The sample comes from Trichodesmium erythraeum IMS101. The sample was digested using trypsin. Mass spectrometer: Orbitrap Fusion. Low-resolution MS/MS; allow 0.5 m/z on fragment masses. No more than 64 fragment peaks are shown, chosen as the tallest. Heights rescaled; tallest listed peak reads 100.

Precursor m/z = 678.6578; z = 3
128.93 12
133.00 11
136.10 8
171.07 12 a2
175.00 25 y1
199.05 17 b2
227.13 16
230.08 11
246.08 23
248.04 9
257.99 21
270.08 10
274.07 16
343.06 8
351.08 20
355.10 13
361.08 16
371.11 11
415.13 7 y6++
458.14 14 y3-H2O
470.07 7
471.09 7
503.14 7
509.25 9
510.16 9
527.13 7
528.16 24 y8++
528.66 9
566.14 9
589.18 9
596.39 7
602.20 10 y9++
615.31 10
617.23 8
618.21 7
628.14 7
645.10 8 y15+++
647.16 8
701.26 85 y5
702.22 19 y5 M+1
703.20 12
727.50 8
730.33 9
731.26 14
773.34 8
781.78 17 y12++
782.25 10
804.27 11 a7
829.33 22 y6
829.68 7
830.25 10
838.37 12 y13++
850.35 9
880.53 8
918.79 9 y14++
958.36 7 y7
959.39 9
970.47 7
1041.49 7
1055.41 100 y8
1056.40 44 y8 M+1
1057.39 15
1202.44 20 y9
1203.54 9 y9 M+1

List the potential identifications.
TPC[Carbamidomethyl]LSC[Carbamidomethyl]LFPEKPQWDR (0.99)